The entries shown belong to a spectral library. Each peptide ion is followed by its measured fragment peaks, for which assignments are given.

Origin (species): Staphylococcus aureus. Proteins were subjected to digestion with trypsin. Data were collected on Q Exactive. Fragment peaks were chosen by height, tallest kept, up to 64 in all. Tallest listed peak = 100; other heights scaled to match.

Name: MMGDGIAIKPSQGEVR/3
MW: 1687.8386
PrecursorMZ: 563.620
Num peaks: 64
129.102 17
136.075 4
142.068 7
171.112 2 GI internal
175.119 4 y1
185.164 3
187.090 28
190.071 5
199.180 7
227.175 3
230.077 3 GDG internal
235.093 22 a2
237.123 29
242.149 5 GIA internal
242.186 3 IK internal
251.150 6
263.088 7 b2
265.118 14
274.187 11 y2
286.139 3 DGI internal
297.155 6
301.114 2
315.166 5
332.192 4
343.160 4 GDGI internal
357.176 4 DGIA internal
361.117 2 MGDG internal
364.186 3
371.239 4
396.187 3
414.198 7 QGEV internal
446.205 5
482.259 2
499.287 6
502.298 6
527.282 3
545.237 4
584.350 3
588.308 2 y5
649.332 8
655.387 4
662.324 9
675.341 5 y6
698.418 6
762.416 9
771.399 7
772.393 100 y7
777.351 3
784.434 3
797.487 6
861.484 12
876.418 4
883.464 2 y8-NH3
899.456 18
900.486 48 y8
1012.541 4
1013.476 3
1013.570 17
1013.573 3 y9
1084.609 28 y10
1254.714 14 y12
1369.739 3 y13
1426.762 42 y14
1557.802 17 y15
Posterior probability: 0.99

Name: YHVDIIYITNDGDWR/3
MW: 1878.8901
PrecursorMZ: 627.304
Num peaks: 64
136.071 3
136.075 30 imm. Y
175.118 6 y1
209.139 2
233.164 2
249.159 5 IY-CO internal
261.159 2
277.154 4 IY internal
284.102 5
301.129 21 b2
331.123 4 TND internal
334.149 2
344.170 5 y2-NH3
352.160 4 HVD internal
360.191 3 YIT-H2O internal
361.197 89 y2
378.202 3 YIT internal
400.196 10 b3
441.267 2 VDII internal
465.245 6 HVDI internal
503.171 3
515.223 21 b4
533.246 32 y4
578.328 8
600.312 14
604.335 3
642.320 4
648.273 26 y5
669.815 3
672.223 3
678.285 4
713.397 10 a6
727.281 3
741.391 82 b6
745.289 11 y6-NH3
762.315 57 y6
771.387 2
791.370 17
805.385 4
819.334 4
828.329 5
845.354 6 y7-H2O
846.338 16 y7-NH3
854.478 3
856.321 3
859.433 3
863.362 100 y7
876.459 10 a7
892.174 3
904.454 55 b7
954.611 3
958.437 3 y8-H2O
967.480 2
976.446 23 y8
992.559 6
1017.536 9 b8
1030.298 2
1039.576 3
1121.497 4 y9-H2O
1139.508 11 y9
1286.438 3
1310.897 3
1775.457 3
1894.004 3
Posterior probability: 0.99

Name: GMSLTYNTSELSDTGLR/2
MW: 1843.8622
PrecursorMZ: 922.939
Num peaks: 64
129.102 3
136.075 6 imm. Y
173.128 9 SL-CO internal
175.119 7 y1
189.069 13 b2
201.123 6 SL internal
237.123 9 TY-CO internal
247.110 11
258.090 21 b3-H2O
265.118 5 TY internal
276.101 25 b3
284.160 7 SLT-H2O internal
302.170 9 SLT internal
323.170 5
325.168 4
341.182 8
343.179 7
345.224 9 y3
353.163 5
359.138 5
361.189 5 a4
371.174 16 b4-H2O
379.162 5 TYN internal
389.185 4 b4
414.234 4
446.271 41 y4
447.224 4
472.222 8 b5-H2O
487.165 4
490.233 12 b5
504.191 6
504.242 4
530.764 4 y10-H2O^2
561.298 14 y5
617.272 6
635.283 7 b6-H2O
648.329 33 y6
653.296 6 b6
669.813 4 y12-NH3^2
730.185 3
761.413 34 y7
802.389 4
833.353 5
890.454 26 y8
905.427 6
931.118 3
959.473 6 y9-H2O
977.489 71 y9
1078.536 55 y10
1082.649 5
1174.569 17 y11-H2O
1192.579 100 y11
1195.742 4
1305.614 4
1327.766 5
1337.635 6 y12-H2O
1338.616 13 y12-NH3
1355.642 67 y12
1421.660 4
1438.673 14 y13-H2O
1456.687 67 y13
1569.772 7 y14
1656.812 4 y15
1826.844 3
Posterior probability: 0.99

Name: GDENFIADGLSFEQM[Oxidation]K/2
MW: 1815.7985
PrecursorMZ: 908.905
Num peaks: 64
120.081 14 imm. F
122.081 10
147.112 11 y1
157.133 18
173.055 10 b2
175.119 10
185.128 11
187.108 9
225.217 9
231.060 11
244.092 13 ADG internal
294.147 18 y2
300.155 46 IAD internal
342.032 11
345.132 9
345.691 9
346.087 23
371.118 9
371.227 15
399.224 14
404.195 18 y3-H2O
433.208 11
459.223 17
470.299 13
493.810 10
518.187 14
533.237 13 y4-H2O
548.738 10
563.208 48 b5
598.274 11
617.324 11
627.793 12
631.269 40
661.344 11
666.362 10
676.290 13 b6
698.315 23 y5
721.348 23 y6-CH4SO
757.278 11
766.381 10
785.349 66 y6
830.046 12
891.452 21 y8-CH4SO
931.423 14
955.449 44 y8
987.547 15
992.013 28
1001.482 12
1006.480 25 y9-CH4SO
1031.490 13
1048.053 14
1070.478 40 y9
1077.518 68 y10-CH4SO
1096.464 15
1106.067 18
1123.510 14 y10-H2O
1141.517 100 y10
1163.104 15
1190.601 18 y11-CH4SO
1235.590 15
1254.606 30 y11
1270.153 17
1307.618 16
1354.371 13
Posterior probability: 0.99

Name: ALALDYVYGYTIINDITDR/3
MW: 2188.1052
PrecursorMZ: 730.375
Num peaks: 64
136.076 28 imm. Y
136.080 3
157.133 33 a2
175.119 19 y1
185.128 33 b2
187.144 6 TI-CO internal
199.180 3
215.139 3 TI internal
221.092 3 YG internal
228.134 3 IN internal
235.144 5
251.102 4 DY-CO internal
256.165 23 b3
279.097 8 DY internal
290.145 6 y2
300.155 12 ALD internal
304.129 8 GYT-H2O internal
322.139 3 GYT internal
341.254 4 a4
343.160 5 IND internal
369.249 3 b4
374.167 3 y3-NH3
378.167 8 DYV internal
391.193 17 y3
435.224 5 GYTI internal
449.203 3
463.218 7 ALDY internal
467.192 10
484.277 5 b5
491.249 3 LDYV internal
504.277 30 y4
534.256 5
534.293 3
552.282 3
562.287 6
584.270 3
619.303 27 y5
633.324 9
647.340 7 b6
675.370 3
716.319 8 y6-NH3
716.761 3
725.351 3
733.347 99 y6
744.314 7
746.406 16 b7
782.372 3
829.405 7 y7-NH3
846.431 100 y7
857.398 5
909.471 6 b8
945.433 3
958.450 3
959.514 32 y8
966.492 8 b9
1060.561 28 y9
1129.555 3 b10
1212.594 7 b11-H2O
1223.623 8 y10
1230.615 3
1262.633 5 y11-H2O
1280.643 16 y11
1425.703 6 y12-H2O
1443.708 11 y12
Posterior probability: 0.99

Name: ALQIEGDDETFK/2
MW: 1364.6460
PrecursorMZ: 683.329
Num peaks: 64
120.081 10 imm. F
122.081 23
129.066 7
129.102 14 y1-H2O
130.086 7 y1-NH3
136.075 12
147.112 11 y1
151.488 3
157.133 56 a2
185.128 34 b2
188.950 3
196.144 5
197.128 19
200.140 5
214.154 11 LQ-CO internal
219.302 3
224.139 9
232.164 4
239.094 6
242.149 27 LQ internal
284.087 6
285.191 7 a3
294.181 14 y2
296.722 4
297.401 5
313.186 64 b3
328.113 5
354.164 6
355.070 6
358.957 4
359.028 12
378.657 4
381.104 5
395.227 21 y3
396.412 4
399.114 5
410.304 4
419.684 4
426.270 7 b4
442.231 7
452.212 6
464.679 5
482.720 4
494.968 5
506.259 5 y4-H2O
524.271 15 y4
528.160 7
555.312 4 b5
591.296 5
629.205 9
639.299 26 y5
731.399 8
754.326 11 y6
774.744 7
797.599 5
811.345 98 y7
849.373 6
922.381 20 y8-H2O
940.388 85 y8
1053.473 100 y9
1163.516 37 y10-H2O
1164.500 24 y10-NH3
1181.531 16 y10
1244.648 65
Posterior probability: 0.99